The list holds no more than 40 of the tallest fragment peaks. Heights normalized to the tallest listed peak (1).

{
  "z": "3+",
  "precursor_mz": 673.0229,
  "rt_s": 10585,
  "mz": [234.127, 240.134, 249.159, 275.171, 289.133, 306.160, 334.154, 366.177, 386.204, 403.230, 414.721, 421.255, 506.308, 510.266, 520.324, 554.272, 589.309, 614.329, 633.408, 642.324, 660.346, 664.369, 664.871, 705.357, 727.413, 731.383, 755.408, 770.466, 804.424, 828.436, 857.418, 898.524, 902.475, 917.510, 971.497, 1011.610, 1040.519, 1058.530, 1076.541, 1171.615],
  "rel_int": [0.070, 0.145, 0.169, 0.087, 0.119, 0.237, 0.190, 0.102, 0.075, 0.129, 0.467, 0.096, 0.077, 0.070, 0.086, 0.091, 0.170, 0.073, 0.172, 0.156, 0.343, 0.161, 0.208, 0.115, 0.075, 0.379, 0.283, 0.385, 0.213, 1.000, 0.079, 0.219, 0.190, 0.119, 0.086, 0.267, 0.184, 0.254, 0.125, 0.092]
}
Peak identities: 275.171 [y3]; 403.230 [y4]; 589.309 [y5]; 660.346 [y6]; 731.383 [y7]; 828.436 [y8]; 414.721 [y8²⁺]; 642.324 [b5]; 755.408 [b6]; 902.475 [b7]; 1076.541 [b9]; 386.204 [y4-NH3]; 971.497 [b8-H2O]; 1058.530 [b9-H2O]; 1171.615 [b10-H2O]; 249.159 [a2]; 614.329 [a5]; 727.413 [a6]; 240.134 [int. PAA]; 366.177 [int. LDH]; 554.272 [int. PAAWQ]
Interpretation: LYLDHLFSSLPAAWQGAK 0.99
Modifications: none; Formula: C96H141N23O25; Monoisotopic mass: 2016.0469 Da; Precursor error: -0.0 ppm; Bonds covered: 10 of 17; Species: Chlorobaculum tepidum; Observed mass: 2016.047 Da; Order not fixed by the main ion series: L1-H5, G16-K18
Probably co-isolated: KYNDAIVILESLM(+15.99)FSTR, charge 3, m/z 672.69; its peaks: 510.266 [y4]; 705.357 [b6]; 804.424 [b7]; 857.418 [y7]; 917.510 [b8]

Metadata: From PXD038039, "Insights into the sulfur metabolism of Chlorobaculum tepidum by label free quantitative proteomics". The sample was sourced from Chlorobaculum tepidum TLS. Digestion: trypsin. Peptides were fragmented with HCD.